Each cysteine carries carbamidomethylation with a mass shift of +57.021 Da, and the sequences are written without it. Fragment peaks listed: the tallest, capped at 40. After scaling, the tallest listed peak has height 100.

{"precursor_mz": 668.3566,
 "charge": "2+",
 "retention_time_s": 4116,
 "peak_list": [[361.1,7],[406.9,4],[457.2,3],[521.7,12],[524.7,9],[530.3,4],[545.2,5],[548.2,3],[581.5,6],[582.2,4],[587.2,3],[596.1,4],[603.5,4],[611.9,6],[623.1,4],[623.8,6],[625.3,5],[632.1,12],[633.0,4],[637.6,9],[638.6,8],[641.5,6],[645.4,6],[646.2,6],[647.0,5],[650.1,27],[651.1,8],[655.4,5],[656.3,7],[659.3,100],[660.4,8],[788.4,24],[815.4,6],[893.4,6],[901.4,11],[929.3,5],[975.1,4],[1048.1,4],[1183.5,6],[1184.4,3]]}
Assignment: ATDFIDQALAHK(+6.02)
Assignment confidence: 99%
Mods: a heavy SILAC label on K12
Molecular formula: C53[13C]6H92N16O19
Precursor error: +4.5 ppm
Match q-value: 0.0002
Species: Mus musculus
Measured neutral mass: 1334.699 Da
Assigned peaks: 361.1 = y3, 457.2 = y4-NH3, 524.7 = y9²⁺, 530.3 = b5-H2O, 545.2 = y5, 548.2 = b5, 582.2 = y10²⁺, 655.4 = y6-H2O, 656.3 = y6-NH3, 659.3 = precursor-H2O²⁺, 788.4 = y7, 901.4 = y8, 1183.5 = b11, 1184.4 = b11 isotope

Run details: The origin of the sample is Mus musculus. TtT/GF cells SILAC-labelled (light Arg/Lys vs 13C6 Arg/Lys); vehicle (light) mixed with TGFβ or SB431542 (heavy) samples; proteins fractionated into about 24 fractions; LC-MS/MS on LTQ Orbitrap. Sample details: strain: TtT/GF; material: cultured cells; silac mix: vehicle (light) and SB431542 TGFβ receptor I inhibitor (heavy); fraction: fraction 9. Digest: trypsin. Spectrometer: LTQ Orbitrap. Fragment masses are of low resolution, good to about 0.5 m/z.